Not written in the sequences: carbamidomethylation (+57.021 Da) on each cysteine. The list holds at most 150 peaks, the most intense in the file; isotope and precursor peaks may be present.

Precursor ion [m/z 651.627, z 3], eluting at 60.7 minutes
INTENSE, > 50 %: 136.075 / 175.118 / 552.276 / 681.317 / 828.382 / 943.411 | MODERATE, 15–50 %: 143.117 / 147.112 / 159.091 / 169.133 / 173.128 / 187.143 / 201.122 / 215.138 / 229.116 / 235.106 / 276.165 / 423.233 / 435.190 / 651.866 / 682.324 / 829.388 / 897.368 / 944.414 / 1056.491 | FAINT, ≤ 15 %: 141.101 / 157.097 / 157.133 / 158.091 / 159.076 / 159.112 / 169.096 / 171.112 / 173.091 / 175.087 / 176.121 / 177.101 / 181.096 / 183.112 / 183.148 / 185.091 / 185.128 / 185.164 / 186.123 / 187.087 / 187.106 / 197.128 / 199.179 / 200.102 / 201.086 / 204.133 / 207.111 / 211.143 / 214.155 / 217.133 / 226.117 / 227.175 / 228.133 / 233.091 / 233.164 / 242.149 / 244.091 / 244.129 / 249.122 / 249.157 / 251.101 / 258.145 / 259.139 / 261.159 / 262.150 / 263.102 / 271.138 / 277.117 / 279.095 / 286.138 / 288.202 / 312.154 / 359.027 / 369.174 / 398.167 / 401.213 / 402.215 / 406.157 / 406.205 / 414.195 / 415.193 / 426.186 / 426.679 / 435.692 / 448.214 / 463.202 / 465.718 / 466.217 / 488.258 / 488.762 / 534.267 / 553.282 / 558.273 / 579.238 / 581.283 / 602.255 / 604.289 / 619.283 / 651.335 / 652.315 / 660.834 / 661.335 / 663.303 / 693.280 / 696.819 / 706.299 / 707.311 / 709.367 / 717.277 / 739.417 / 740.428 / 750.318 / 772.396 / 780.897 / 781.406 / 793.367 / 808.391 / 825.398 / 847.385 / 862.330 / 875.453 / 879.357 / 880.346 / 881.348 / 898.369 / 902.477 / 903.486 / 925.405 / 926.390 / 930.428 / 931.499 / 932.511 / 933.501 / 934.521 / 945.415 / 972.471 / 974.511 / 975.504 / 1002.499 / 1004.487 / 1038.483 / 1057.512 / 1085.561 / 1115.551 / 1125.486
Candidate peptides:
  YDKNGDGFIDFEEFTR, probability 0.99
Modified residues: none
Molecular formula: C88H121N21O30
Backbone bonds with an ion: 10 of 15
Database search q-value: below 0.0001
From protein: Isocitrate dehydrogenase [NAD(+)] 1, mitochondrial (IDH1, B7G620)
Residues: 511-526
Protein's organism: Phaeodactylum tricornutum
Observed mass: 1951.859 Da
Order not shown by the fragments: Y1-D2, K3-D6, G7-F8
Fragment assignments: 943.411 y7, 136.075 imm Y, 828.382 y6, 175.118 y1, 681.317 y5, 552.276 y4, 235.106 DF-CO internal, 944.414 y7 M+1, 423.233 y3, 201.122 ID-CO internal, 829.388 y6 M+1, 897.368 b8, 1056.491 y8, 276.165 y2, 682.324 y5 M+1, 229.116 ID internal, 233.164 FI-CO internal, 880.346 b8-NH3, 553.282 y4 M+1, 277.117 FE internal, 663.303 y5-H2O, 263.102 DF internal, 259.139 y2-NH3, 249.122 FT internal, 693.280 b6, 926.390 y7-NH3, 879.357 b8-H2O, 158.091 y1-NH3, 925.405 y7-H2O, 406.205 y3-NH3, 463.202 y7-H2O(2+), 251.101 a2, 534.267 y4-H2O, 898.369 b8 M+1, 406.157 FEE internal, 1038.483 y8-H2O, 279.095 b2, 945.415 y7 M+2, 261.159 FI internal, 176.121 y1 M+1, 415.193 DKNG internal, 1125.486 b10, 244.129 DK internal, 881.348 b8-NH3 M+1

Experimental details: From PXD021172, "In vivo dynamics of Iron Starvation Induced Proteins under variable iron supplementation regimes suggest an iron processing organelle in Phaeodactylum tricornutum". Species: Phaeodactylum tricornutum. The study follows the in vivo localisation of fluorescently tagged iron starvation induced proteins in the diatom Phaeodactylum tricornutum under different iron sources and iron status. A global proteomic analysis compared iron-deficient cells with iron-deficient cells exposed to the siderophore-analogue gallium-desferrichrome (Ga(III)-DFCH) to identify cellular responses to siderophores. Experimental condition: material: cells. The peptides come from proteins digested with trypsin. Spectra were acquired on Q Exactive Plus.